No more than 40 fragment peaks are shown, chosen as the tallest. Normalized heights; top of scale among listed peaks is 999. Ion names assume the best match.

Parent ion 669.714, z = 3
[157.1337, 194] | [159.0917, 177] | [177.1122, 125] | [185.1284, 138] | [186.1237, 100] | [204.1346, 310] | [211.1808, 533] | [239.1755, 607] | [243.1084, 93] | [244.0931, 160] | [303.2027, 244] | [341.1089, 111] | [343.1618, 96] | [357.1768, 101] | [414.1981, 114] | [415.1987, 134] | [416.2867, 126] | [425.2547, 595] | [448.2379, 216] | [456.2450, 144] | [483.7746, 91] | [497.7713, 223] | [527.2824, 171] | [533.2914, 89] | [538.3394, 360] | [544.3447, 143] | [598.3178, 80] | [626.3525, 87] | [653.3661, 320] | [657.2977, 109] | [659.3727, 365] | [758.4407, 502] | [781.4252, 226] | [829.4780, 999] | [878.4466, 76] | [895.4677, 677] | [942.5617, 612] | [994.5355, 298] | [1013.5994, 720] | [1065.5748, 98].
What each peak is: 204.1346 (y2 +GK), 303.2027 (y3 +V), 416.2867 (y4 +I), 544.3447 (y5 +Q), 659.3727 (y6 +D), 758.4407 (y7 +V), 829.4780 (y8 +A), 942.5617 (y9 +I), 1013.5994 (y10 +A), 239.1755 (b2 +(+26)-VL), 425.2547 (b3 +W), 538.3394 (b4 +L), 653.3661 (b5 +D), 781.4252 (b6 +Q), 895.4677 (b7 +N), 994.5355 (b8 +V), 1065.5748 (b9 +A), 186.1237 (y2-H2O), 878.4466 (b7-NH3), 211.1808 (a2), 157.1337 (int AI-CO), 185.1284 (int AI), 243.1084 (int QN), 244.0931 (int DQ), 343.1618 (int VDQ), 357.1768 (int LDQ), 414.1981 (int AVDQ), 415.1987 (int WLD), 456.2450 (int VDQI), 159.0917 (imm W)
Leading candidate: (+26)-VLWLDQNVAIAVDQIVGK (fairly high, 85%)
PTMs: an acetaldehyde adduct on the N-terminus; Theoretical neutral mass: 2006.1201 Da; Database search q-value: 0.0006

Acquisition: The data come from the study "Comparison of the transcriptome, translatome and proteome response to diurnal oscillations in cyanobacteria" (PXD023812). Taxon: Synechocystis sp. PCC 6803 substr. GT-I. Digestion of the proteins employed trypsin. Precursors were fragmented using HCD; instrument: Q Exactive HF.